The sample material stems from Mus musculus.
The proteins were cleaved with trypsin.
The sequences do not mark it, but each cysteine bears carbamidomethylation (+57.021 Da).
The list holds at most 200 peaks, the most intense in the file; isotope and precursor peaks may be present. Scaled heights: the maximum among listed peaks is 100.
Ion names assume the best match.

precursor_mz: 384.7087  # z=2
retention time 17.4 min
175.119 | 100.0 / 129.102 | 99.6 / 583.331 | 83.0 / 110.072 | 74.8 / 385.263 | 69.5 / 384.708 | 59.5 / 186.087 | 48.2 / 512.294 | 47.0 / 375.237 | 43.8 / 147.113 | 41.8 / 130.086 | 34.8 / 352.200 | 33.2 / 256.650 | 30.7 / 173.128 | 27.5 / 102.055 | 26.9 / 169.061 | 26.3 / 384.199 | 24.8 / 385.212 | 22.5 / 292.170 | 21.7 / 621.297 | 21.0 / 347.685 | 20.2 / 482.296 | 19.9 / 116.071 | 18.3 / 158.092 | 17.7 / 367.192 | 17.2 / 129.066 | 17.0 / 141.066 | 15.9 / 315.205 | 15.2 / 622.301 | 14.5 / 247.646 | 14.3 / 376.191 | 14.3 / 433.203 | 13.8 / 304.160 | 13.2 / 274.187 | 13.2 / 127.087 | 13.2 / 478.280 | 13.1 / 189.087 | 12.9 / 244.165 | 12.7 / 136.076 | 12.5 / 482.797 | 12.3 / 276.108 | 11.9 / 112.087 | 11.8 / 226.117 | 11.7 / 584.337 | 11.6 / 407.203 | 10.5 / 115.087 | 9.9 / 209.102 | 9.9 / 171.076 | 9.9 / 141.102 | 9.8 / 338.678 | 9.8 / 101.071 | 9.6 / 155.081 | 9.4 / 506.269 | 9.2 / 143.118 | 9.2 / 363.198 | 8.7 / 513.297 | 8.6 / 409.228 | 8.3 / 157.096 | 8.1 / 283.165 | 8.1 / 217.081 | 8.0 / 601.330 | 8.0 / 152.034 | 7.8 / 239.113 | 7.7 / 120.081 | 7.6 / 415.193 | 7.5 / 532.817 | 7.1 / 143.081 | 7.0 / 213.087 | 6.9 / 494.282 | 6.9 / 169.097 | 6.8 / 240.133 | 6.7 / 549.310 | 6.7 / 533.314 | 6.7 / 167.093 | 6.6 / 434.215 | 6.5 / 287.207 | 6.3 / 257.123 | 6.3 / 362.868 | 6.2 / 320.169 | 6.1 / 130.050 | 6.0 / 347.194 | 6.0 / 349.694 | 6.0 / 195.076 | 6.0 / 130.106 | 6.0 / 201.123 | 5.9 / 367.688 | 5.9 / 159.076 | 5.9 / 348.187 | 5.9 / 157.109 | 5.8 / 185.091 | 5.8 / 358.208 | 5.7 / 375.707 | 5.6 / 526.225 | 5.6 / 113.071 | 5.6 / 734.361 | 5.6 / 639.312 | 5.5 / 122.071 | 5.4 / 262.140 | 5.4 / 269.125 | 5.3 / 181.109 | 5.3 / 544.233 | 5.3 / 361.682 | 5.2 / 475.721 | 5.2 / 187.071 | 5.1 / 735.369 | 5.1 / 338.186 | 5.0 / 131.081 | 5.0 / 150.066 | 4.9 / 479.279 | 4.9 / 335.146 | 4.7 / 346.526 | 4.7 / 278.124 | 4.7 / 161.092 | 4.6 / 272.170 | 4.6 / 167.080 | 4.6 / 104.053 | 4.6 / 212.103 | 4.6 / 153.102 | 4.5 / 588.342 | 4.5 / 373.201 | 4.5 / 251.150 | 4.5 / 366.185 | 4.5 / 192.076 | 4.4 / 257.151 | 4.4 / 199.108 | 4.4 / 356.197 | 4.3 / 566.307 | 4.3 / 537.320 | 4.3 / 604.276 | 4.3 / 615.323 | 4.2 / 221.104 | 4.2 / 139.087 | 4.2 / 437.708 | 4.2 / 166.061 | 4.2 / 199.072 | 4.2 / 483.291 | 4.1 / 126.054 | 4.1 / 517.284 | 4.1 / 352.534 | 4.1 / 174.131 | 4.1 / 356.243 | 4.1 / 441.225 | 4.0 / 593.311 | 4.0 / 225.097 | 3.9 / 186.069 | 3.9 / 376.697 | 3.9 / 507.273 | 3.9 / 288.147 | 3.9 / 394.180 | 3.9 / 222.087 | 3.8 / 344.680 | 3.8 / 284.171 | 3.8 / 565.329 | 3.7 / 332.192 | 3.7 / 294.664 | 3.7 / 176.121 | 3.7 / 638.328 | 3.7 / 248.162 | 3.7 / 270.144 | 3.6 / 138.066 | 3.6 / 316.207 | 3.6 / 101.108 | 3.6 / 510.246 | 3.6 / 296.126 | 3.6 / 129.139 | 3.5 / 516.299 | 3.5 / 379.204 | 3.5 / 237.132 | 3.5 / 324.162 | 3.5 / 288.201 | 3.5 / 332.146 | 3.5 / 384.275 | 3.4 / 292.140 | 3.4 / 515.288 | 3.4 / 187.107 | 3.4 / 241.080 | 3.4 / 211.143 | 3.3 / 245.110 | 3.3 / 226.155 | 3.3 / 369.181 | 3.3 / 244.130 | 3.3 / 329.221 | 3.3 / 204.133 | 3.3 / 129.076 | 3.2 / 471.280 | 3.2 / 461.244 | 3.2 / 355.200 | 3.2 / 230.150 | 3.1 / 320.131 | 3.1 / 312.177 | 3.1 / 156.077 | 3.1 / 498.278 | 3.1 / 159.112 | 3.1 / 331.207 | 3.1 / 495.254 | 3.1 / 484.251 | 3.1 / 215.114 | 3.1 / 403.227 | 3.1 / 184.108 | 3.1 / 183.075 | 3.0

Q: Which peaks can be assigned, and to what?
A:
y1	175.119
y5	583.331
H immonium	110.072
precursor²⁺	384.708
b2	186.087
y4	512.294
y3	375.237
y4²⁺	256.650
int TV-CO	173.128
b2-NH3	169.061
precursor²⁺+i	385.212
y5²⁺	292.170
y6-NH3²⁺	347.685
a2	158.092
y4-H2O²⁺	247.646
precursor-NH3²⁺	376.191
y2	274.187
R-NH3 immonium	112.087
y5+i	584.337
int AH	209.102
Q immonium	101.071
y4+i	513.297
y5-H2O²⁺	283.165
b3-H2O	239.113
y4-H2O	494.282
b3	257.123
y6-H2O²⁺	347.194
int TV	201.123
y6-NH3²⁺+i	348.187
y1-H2O	157.109
y3-NH3	358.208
precursor-H2O²⁺	375.707
int AH-CO	181.109
a4	366.185
y4²⁺+i	257.151
y6²⁺	356.197
y5-NH3	566.307
int TV-CO+i	174.131
precursor-NH3²⁺+i	376.697
b4	394.180
y1+i	176.121

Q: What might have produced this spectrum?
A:
  GQAHTVR [secure]

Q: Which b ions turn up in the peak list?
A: b2, b3 and b4.